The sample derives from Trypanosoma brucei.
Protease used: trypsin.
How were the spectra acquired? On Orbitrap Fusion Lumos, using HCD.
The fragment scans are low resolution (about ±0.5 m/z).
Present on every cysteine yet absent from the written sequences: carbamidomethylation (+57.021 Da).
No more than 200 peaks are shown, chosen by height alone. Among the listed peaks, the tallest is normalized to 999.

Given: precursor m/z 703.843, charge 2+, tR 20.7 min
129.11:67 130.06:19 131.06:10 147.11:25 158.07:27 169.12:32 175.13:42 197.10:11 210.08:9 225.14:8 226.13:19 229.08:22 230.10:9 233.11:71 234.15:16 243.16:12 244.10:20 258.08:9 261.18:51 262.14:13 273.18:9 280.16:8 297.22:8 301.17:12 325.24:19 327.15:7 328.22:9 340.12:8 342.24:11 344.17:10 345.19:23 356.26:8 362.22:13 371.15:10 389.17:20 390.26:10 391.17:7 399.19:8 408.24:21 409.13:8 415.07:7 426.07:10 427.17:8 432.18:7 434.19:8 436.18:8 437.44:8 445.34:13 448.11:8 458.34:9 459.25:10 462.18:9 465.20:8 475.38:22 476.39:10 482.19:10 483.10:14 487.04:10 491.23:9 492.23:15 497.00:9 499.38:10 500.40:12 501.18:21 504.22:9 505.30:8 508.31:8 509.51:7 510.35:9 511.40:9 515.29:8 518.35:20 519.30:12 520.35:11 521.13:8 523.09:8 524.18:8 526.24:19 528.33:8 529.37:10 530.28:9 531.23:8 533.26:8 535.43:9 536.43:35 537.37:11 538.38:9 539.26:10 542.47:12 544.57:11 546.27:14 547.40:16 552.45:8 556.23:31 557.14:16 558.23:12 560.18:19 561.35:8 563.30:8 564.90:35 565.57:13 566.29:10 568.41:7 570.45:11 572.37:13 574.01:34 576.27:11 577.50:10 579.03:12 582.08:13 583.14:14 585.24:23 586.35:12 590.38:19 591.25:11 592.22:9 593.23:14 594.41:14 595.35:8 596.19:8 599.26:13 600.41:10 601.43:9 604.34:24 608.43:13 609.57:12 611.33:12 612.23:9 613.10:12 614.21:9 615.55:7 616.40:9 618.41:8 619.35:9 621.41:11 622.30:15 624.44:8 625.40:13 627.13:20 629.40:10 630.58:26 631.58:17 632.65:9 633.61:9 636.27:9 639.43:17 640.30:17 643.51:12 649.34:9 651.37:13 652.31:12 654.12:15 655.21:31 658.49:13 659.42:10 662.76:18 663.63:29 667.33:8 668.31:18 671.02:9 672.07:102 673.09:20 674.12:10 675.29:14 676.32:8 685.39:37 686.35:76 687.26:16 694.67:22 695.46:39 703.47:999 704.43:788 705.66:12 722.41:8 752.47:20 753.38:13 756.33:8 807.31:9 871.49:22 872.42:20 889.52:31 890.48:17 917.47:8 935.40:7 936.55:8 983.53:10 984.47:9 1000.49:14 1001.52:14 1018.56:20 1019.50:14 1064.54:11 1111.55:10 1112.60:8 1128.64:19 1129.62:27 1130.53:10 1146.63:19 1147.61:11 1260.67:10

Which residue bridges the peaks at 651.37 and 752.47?
Subtraction gives 101.10, which matches the residue mass of threonine (T) (101.05).

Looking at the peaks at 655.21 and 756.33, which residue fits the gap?
The gap amounts to 101.12; the matching residue is threonine (T) at residue mass 101.05.

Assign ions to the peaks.
y1 147.11 | y3 408.24 | y4 536.43 | y5 651.37 | y6 752.47 | y7 889.52 | y8 1018.56 | y9 1146.63 | b3 389.17 | b5 655.21 | b6 756.33 | b10 1260.67 | y1-H2O 129.11 | a2 233.11 | y3 13C 409.13 | y4 13C 537.37 | y7 13C 890.48 | y8 13C 1019.50 | y9 13C 1147.61

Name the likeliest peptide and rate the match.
{"M(ox)IQEHTDKFNK": "confident, 99%"}